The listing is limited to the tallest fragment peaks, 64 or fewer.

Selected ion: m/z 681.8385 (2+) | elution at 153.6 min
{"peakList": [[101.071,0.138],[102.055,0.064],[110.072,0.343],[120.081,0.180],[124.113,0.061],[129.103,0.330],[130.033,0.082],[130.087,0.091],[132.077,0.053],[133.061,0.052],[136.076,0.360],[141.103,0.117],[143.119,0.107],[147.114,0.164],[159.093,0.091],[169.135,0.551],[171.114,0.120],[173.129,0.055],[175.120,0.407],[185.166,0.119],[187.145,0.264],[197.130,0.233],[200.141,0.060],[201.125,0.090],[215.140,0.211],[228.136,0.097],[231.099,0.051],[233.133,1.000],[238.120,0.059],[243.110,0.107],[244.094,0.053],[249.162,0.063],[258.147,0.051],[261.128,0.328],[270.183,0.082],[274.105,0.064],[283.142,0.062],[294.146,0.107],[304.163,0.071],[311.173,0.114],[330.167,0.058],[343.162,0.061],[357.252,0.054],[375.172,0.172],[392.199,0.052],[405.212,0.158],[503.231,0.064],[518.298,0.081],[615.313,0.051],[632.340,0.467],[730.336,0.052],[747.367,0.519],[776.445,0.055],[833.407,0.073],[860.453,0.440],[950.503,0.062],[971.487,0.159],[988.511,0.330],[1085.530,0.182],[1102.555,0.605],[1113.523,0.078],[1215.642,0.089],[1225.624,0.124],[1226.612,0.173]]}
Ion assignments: 101.071: imm Q, 102.055: imm E, 175.120: y1, 187.145: int. LT-CO, 197.130: b2-CH4SO, 200.141: int. LN-CO, 215.140: int. LT, 228.136: int. LN, 231.099: int. TE, 233.133: a2, 243.110: int. NQ, 261.128: b2, 304.163: y2, 311.173: b3-CH4SO, 343.162: int. LDN, 375.172: b3, 405.212: y3, 503.231: b4, 518.298: y4, 615.313: y5-NH3, 632.340: y5, 730.336: y6-NH3, 747.367: y6, 860.453: y7, 971.487: y8-NH3, 988.511: y8, 1085.530: y9-NH3, 1102.555: y9, 1215.642: y10
Possible sequences:
1. M[Oxidation]LNQLDNLTER	confident
Modified residues: oxidation on M1; Formula: C55H95N17O21S; Calculated monoisotopic mass: 1361.6609 Da; Precursor error: +1.1 ppm; Explained intensity: 61%; Residues whose order the peaks leave open: none

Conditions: Re-analysis of ten public label-free fecal metaproteomics datasets from healthy adults across several countries, aiming to define core and variable gut microbial functions and taxon contributions to metabolic pathways. Results are rank-based or averaged across datasets because preparation and analytical methods differ. Conditions of this sample: organism: human gut metagenome; material: feces; clinical group: healthy. Digested with trypsin. Instrument = orbitrap; fragmentation = HCD.